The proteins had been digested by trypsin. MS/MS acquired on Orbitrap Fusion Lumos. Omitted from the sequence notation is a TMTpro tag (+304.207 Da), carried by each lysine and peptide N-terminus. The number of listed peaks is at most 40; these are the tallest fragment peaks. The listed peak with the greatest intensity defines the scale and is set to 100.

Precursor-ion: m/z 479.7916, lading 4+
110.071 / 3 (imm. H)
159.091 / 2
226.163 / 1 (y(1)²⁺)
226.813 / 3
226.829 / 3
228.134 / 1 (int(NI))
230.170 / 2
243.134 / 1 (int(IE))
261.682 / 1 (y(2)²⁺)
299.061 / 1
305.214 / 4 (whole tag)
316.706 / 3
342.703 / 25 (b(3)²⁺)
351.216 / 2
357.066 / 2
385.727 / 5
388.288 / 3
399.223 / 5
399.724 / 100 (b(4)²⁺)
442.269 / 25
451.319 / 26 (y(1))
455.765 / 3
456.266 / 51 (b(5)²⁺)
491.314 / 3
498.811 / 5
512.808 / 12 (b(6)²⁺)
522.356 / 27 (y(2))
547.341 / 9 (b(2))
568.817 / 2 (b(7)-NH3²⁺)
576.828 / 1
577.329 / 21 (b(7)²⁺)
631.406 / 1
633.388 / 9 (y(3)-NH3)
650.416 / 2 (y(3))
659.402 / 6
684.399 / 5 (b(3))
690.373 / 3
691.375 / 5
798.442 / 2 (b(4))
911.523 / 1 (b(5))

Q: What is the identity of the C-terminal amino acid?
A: Lysine, K.

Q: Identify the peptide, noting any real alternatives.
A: LEHNIIELQAK (prob. 0.99)

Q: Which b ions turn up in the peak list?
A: b2, b3, b4, b5, b6 and b7.

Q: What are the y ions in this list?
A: y1, y2 and y3.

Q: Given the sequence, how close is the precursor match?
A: The theoretical m/z is 479.7920, which gives an error of -0.8 ppm.

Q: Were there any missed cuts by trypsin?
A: No, none.